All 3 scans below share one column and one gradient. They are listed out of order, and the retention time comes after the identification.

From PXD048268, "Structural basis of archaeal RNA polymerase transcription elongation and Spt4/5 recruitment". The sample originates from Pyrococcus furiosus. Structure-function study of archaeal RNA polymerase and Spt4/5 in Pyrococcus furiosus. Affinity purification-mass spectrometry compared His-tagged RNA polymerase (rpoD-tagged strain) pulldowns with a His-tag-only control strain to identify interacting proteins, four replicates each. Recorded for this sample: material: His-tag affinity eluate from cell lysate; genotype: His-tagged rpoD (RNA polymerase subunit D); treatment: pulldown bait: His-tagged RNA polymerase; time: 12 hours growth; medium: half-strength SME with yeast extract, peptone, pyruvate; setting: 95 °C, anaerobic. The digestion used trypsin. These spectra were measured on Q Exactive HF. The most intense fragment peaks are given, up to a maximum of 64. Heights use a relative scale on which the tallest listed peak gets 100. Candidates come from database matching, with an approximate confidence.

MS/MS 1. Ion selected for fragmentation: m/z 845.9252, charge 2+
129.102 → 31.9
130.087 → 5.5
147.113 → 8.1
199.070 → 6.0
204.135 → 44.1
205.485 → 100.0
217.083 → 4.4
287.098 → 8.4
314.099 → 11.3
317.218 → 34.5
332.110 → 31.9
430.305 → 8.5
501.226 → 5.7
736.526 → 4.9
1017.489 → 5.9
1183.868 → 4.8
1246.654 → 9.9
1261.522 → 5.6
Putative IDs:
* DTDLTKEEAEEILGK [0.99]
Fragment ions:
147.113,y1
204.135,y2
317.218,y3
430.305,y4
1246.654,y11
217.083,b2
332.110,b3
129.102,y1-H2O
130.087,y1-NH3
199.070,b2-H2O
314.099,b3-H2O
Eluted at 33.5 min

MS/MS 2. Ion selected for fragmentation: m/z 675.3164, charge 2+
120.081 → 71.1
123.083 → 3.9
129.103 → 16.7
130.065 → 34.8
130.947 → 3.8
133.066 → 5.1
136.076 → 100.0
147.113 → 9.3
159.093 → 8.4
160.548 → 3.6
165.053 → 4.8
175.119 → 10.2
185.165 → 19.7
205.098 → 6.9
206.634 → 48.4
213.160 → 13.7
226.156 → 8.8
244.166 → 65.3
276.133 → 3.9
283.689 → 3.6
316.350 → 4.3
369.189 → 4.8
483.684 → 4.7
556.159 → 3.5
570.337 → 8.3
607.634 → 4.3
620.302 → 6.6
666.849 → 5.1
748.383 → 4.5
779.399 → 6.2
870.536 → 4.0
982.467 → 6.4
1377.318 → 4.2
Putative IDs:
* FGYSFQNFDPK [0.99]
Fragment ions:
147.113,y1
244.166,y2
620.302,y5
982.467,y8
205.098,b2
129.103,y1-H2O
226.156,y2-H2O
276.133,int. FQ
120.081,imm(F)
136.076,imm(Y)
Eluted at 36.9 min

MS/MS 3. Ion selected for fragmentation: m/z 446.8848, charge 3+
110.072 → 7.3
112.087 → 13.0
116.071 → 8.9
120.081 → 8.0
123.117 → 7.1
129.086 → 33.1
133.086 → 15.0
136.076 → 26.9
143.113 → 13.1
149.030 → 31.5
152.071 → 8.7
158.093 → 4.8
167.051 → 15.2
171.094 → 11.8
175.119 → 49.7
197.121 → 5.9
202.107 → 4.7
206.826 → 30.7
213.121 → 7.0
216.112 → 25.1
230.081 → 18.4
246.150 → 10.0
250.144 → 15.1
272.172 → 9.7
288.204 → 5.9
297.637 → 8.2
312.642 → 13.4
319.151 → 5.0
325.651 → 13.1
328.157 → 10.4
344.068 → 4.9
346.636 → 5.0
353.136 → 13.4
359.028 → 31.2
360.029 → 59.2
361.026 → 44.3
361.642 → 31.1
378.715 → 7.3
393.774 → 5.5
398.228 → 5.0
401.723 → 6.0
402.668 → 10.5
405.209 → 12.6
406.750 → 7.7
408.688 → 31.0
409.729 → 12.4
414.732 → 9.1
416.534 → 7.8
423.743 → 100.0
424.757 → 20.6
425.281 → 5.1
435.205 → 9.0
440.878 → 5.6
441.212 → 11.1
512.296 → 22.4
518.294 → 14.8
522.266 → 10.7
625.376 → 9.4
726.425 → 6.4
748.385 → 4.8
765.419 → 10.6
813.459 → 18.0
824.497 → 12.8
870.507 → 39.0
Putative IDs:
* TNYM[Oxidation]STLSHLR [0.90]
Fragment ions:
175.119,y1
288.204,y2
512.296,y4
625.376,y5
726.425,y6
813.459,y7
158.093,y1-NH3
398.228,y7-H2O 2+
440.878,p-H2O 3+
441.212,p-NH3 3+
110.072,imm(H)
112.087,imm(R-NH3)
136.076,imm(Y)
Eluted at 26.6 min